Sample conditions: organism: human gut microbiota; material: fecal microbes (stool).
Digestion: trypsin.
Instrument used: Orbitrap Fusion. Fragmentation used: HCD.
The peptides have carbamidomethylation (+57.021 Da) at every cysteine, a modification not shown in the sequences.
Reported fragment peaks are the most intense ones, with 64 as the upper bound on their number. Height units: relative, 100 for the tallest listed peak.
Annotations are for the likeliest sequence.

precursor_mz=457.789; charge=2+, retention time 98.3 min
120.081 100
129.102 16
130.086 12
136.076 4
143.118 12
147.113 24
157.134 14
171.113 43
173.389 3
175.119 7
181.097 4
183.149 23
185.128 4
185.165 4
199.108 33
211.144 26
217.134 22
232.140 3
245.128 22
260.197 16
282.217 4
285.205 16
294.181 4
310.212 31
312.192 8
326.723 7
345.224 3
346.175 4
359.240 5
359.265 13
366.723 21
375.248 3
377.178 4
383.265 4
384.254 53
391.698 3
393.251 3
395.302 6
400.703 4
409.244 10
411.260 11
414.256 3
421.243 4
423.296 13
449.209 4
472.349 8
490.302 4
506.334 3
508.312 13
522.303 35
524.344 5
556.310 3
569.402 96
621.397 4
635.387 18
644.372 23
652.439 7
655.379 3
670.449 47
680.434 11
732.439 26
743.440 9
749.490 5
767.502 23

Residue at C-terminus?
Lysine [K].

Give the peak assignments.
  120.08 immonium F
  569.40 y5+
  384.25 y7++
  670.45 y6+
  171.11 int(PT-CO)
  199.11 int(PT)
  310.21 int(PLV)
  211.14 int(PL)
  147.11 y1+
  183.15 int(PL-CO)
  767.50 y7+
  217.13 a2+
  245.13 b2+
  260.20 y2+
  129.10 y1-H2O+
  285.21 y5++
  423.30 int(PLVI)
  359.27 y3+
  508.31 int(PTPLV)
  130.09 y1-NH3+
  411.26 int(TPLV)
  409.24 int(PTPL)
  312.19 int(TPL)
  472.35 y4+
  326.72 y6-H2O++
  652.44 y6-H2O+
  749.49 y7-H2O+
  346.18 b3+
  294.18 int(TPL-H2O)
  621.40 int(PTPLVI)
  181.10 int(PT-H2O)
  375.25 y7-H2O++
  556.31 b5+
  655.38 b6+

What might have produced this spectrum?
FPTPLVIK, probability 99%

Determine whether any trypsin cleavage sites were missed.
Zero.